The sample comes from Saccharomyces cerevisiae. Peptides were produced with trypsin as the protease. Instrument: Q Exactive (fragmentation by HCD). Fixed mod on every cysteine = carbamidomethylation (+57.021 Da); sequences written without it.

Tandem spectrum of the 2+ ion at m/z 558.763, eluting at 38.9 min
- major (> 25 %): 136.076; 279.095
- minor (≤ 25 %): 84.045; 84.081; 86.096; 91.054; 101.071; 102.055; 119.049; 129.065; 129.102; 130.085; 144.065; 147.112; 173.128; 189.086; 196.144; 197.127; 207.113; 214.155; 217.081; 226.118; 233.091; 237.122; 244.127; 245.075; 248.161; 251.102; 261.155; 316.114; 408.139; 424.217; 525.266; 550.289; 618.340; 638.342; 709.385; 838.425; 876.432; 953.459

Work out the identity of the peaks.
- 147.112: y1
- 261.155: y2
- 424.217: y3
- 525.266: y4
- 638.342: y5
- 709.385: y6
- 838.425: y7
- 953.459: y8
- 279.095: b2
- 408.139: b3
- 129.102: y1-H2O
- 130.085: y1-NH3
- 244.127: y2-NH3
- 251.102: a2
- 217.081: internal-DE-CO
- 245.075: internal-DE
- 316.114: internal-DEA
- 84.045: immonium E-H2O
- 84.081: immonium K-NH3
- 86.096: immonium L/I
- 102.055: immonium E
- 136.076: immonium Y

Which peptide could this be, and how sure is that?
YDEAITYNK
Chance of being right: 0.99

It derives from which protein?
Transposon Ty1-DR6 Gag-Pol polyprotein (TY1B-DR6, P0C2I3), residues 1234 to 1242 (not unique: other genes encoding it, 40).

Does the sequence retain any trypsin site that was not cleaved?
Zero.

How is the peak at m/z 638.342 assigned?
m/z 638.342 is due to y5, that is, the last 5 residues (ITYNK), charge 1+.